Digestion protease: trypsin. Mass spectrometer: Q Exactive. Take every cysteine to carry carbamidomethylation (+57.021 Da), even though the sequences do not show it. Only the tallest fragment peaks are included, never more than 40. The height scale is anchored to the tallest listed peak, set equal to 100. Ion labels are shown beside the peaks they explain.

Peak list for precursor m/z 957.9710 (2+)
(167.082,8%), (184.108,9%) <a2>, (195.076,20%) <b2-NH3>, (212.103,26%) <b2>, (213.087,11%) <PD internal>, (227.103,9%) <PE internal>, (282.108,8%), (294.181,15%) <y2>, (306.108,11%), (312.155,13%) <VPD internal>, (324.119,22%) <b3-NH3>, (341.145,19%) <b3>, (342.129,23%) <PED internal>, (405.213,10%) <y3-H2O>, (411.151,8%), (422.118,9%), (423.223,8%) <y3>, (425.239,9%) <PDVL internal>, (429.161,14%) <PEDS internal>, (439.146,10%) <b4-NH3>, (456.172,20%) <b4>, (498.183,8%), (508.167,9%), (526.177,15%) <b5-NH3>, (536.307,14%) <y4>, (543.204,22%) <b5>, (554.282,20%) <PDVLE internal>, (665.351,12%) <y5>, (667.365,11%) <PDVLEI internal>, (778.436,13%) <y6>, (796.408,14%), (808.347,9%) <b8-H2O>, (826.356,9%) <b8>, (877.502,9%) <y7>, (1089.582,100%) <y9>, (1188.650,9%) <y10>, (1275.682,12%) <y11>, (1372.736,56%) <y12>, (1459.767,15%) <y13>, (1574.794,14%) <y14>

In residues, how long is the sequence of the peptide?
Length: 17 residues.

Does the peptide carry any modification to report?
No modification to report.

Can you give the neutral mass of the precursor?
1913.927 Da, found by subtracting 1.00728 from the m/z and multiplying the difference by 2.

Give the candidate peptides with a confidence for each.
NPEDSPSVPDVLEIEFK
Confidence: 0.99

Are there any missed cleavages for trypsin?
Missed sites: 0.